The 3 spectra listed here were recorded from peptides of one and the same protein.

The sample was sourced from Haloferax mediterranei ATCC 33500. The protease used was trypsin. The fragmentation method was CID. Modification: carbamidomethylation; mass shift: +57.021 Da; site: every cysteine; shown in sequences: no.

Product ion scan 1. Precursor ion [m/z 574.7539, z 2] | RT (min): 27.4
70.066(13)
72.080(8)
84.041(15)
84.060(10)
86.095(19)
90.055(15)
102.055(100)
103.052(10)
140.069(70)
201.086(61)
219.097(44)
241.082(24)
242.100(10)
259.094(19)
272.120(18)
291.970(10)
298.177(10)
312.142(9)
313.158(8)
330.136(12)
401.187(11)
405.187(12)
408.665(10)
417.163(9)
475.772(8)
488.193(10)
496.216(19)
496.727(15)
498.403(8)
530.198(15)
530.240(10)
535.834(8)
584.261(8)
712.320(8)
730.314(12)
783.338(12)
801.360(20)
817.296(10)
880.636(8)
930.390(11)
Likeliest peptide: ITDAEAEAEEA [0.90]
Explained peaks:
* 90.055 = y1
* 219.097 = y2
* 530.240 = b5
* 730.314 = b7
* 801.360 = b8
* 930.390 = b9
* 201.086 = y2-H2O
* 330.136 = y3-H2O
* 530.198 = y5-H2O
* 712.320 = b7-H2O
* 783.338 = b8-H2O
* 272.120 = int AEA
* 86.095 = immonium L/I
* 102.055 = immonium E

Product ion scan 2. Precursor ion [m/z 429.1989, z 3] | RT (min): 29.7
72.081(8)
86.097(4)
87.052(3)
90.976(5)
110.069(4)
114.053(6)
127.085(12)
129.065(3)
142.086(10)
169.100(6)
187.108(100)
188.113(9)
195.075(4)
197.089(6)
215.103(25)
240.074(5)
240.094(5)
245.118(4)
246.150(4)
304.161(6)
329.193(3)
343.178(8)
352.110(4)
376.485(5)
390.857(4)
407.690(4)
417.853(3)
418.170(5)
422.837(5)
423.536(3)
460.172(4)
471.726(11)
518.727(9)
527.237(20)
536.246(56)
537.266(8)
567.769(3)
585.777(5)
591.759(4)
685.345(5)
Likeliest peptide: DVEQEHMLER [0.99]
Explained peaks:
* 304.161 = y2
* 685.345 = y5
* 343.178 = y5^2
* 407.690 = y6^2
* 471.726 = y7^2
* 536.246 = y8^2
* 585.777 = y9^2
* 390.857 = y9^3
* 215.103 = b2
* 527.237 = y8-H2O^2
* 197.089 = b2-H2O
* 187.108 = a2
* 72.081 = immonium V
* 86.097 = immonium L/I
* 110.069 = immonium H
* 188.113 = a2+i

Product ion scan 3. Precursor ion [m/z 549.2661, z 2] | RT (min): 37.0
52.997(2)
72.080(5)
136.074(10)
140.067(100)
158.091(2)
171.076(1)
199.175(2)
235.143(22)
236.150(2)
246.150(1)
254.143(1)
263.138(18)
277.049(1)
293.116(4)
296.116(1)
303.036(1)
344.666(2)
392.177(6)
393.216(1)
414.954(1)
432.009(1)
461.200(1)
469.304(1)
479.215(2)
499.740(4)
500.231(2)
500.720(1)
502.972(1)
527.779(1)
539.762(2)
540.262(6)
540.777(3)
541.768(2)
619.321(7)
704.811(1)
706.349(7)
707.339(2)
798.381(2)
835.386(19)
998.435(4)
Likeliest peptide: VYESPEFAR [0.99]
Explained peaks:
* 619.321 = y5
* 706.349 = y6
* 835.386 = y7
* 499.740 = y8^2
* 263.138 = b2
* 392.177 = b3
* 479.215 = b4
* 158.091 = y1-NH3
* 461.200 = b4-H2O
* 235.143 = a2
* 540.262 = parent-H2O^2
* 72.080 = immonium V
* 136.074 = immonium Y

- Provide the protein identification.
  Small ribosomal subunit protein eS24 (rps24E, I3R620).

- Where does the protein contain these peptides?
  VYESPEFAR (70-78), DVEQEHMLER (79-88), ITDAEAEAEEA (91-101).

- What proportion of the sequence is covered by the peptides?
  Coverage 30% (30/101 residues).